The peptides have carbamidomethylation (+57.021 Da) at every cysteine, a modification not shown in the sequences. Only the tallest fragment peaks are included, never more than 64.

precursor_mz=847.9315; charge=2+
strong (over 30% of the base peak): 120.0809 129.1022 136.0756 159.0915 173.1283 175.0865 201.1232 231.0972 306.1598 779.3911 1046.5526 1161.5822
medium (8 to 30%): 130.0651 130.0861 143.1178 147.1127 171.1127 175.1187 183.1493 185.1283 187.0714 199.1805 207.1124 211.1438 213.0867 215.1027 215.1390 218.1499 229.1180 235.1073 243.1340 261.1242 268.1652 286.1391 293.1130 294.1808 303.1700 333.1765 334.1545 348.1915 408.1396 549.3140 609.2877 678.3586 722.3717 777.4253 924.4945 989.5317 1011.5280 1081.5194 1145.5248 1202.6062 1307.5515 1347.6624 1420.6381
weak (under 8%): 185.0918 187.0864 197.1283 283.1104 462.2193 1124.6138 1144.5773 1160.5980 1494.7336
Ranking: {"TVFWN(deam)GPLGLFEDAK": "99%"}
Calculated mass: 1693.8352 Da | Precursor mass error: +7.8 ppm | Matched intensity: 58% | Cleavages seen: 12 of 14 | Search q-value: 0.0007 | Source protein: Phosphoglycerate kinase (pgk, B5Y8I0) | Protein positions: 311-325 | Protein's organism: Coprothermobacter proteolyticus | Neutral mass: 1693.848 Da | Stretches of unproven order: T1-V2, P7-L8
Ions assigned: 120.0809 -> imm. F, 129.1022 -> y1-18, 130.0861 -> y1-17, 143.1178 -> internal LG-28, 147.1127 -> y1, 159.0915 -> imm. W, 171.1127 -> internal LG, 173.1283 -> a2, 183.1493 -> internal PL-28, 187.0714 -> internal DA, 201.1232 -> b2, 211.1438 -> internal PL, 218.1499 -> y2, 268.1652 -> internal GPL, 306.1598 -> internal FW-28, 333.1765 -> y3, 334.1545 -> internal FW, 348.1915 -> b3, 462.2193 -> y4, 609.2877 -> y5, 722.3717 -> y6, 779.3911 -> y7, 989.5317 -> y9, 1046.5526 -> y10, 1161.5822 -> y11, 1347.6624 -> y12, 1494.7336 -> y13

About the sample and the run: Peptides were generated by digestion with trypsin. Instrument: Q Exactive; fragmentation: HCD.